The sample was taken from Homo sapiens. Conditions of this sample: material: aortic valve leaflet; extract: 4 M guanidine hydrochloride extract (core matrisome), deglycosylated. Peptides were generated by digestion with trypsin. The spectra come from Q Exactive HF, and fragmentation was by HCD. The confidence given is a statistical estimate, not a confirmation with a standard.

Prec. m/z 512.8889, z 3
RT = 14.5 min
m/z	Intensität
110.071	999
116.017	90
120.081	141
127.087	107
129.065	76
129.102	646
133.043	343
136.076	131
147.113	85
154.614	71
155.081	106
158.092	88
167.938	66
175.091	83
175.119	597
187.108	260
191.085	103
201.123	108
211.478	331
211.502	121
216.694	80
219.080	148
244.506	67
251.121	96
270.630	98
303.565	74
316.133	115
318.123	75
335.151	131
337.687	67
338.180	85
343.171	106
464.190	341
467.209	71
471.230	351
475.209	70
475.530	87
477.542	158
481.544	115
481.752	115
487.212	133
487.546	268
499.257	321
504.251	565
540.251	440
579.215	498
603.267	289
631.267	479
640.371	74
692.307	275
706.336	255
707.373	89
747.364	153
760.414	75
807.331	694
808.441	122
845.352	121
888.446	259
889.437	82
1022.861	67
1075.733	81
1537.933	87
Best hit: RGEQC[Carbamidomethyl]VDIDEC[Carbamidomethyl]R, probability 0.99
PTMs: carbamidomethylation on C5 and carbamidomethylation on C11; Formula: C58H97N21O24S2; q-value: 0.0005; From protein: Isoform 5 of EGF-containing fibulin-like extracellular matrix protein 1 (EFEMP1, Q12805-5); Protein positions: 150-161; Protein's organism: Homo sapiens; Stretches of unproven order: R1-E3
What each peak is:
175.119 → y1
335.151 → y2
464.190 → y3
579.215 → y4
692.307 → y5
807.331 → y6
343.171 → b3
471.230 → b4
631.267 → b5
316.133 → b5^2
845.352 → b7
158.092 → y1-NH3
318.123 → y2-NH3
603.267 → a5
133.043 → immonium C(cam)